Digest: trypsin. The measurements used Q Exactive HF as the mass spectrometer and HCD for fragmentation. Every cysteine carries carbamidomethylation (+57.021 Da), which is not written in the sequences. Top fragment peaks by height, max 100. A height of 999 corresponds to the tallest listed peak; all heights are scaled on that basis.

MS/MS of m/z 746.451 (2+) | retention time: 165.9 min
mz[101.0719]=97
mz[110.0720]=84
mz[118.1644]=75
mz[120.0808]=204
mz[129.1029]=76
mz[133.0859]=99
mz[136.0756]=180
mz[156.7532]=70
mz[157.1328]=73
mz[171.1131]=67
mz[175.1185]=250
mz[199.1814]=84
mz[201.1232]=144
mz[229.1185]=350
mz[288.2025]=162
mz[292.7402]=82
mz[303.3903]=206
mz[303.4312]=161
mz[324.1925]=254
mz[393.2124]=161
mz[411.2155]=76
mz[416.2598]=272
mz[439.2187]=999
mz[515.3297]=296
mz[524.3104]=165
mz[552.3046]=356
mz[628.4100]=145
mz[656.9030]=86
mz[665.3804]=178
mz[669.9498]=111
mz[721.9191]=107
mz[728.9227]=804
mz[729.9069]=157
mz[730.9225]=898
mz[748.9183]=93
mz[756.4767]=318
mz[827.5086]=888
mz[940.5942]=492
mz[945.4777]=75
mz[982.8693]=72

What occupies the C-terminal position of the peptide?
The residue is arginine (R).

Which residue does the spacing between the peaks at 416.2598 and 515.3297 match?
A difference of 99.0699 is observed; it matches valine (V), residue mass 99.0684.

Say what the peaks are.
101.0719  immonium Q
175.1185  y1
201.1232  internal LD-CO
229.1185  internal LD
288.2025  y2
324.1925  b3
416.2598  y3
439.2187  b4
515.3297  y4
524.3104  a5
552.3046  b5
628.4100  y5
665.3804  b6
756.4767  y6
827.5086  y7
940.5942  y8

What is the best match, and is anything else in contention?
* (-17.03)-QVLDLLAQLVQLR: 99%

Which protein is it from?
Huntingtin (HTT, P42858), residues 1447 to 1459.